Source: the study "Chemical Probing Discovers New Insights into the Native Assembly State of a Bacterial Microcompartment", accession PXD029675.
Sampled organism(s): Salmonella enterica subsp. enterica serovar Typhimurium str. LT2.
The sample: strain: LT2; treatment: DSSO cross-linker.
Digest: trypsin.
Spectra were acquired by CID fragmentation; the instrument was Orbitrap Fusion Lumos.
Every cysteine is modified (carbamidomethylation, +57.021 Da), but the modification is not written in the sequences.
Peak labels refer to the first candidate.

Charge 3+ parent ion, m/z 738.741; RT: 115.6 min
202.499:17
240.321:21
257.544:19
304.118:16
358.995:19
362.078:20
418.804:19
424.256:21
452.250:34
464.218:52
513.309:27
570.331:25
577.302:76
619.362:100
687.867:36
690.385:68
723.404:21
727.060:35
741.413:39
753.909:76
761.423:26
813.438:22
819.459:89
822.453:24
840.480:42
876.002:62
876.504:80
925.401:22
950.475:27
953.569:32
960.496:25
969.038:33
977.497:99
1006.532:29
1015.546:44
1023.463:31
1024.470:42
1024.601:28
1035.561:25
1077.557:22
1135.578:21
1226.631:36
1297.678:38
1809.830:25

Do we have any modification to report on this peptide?
None.

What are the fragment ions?
464.22: y4, 577.30: y5, 690.39: y6, 761.42: y7, 977.50: y9, 687.87: y13²⁺, 822.45: y16²⁺, 1015.55: y20²⁺, 741.41: b8, 840.48: b9, 953.57: b10, 1024.60: b11, 1006.53: y20-H2O²⁺, 723.40: b8-H2O

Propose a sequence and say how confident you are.
AIGDTLGLVIANVDTALLDAMK (prob. 99%)

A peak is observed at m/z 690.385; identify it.
That's y6 at m/z 690.385, in other words the last 6 residues (LLDAMK), charge 1+.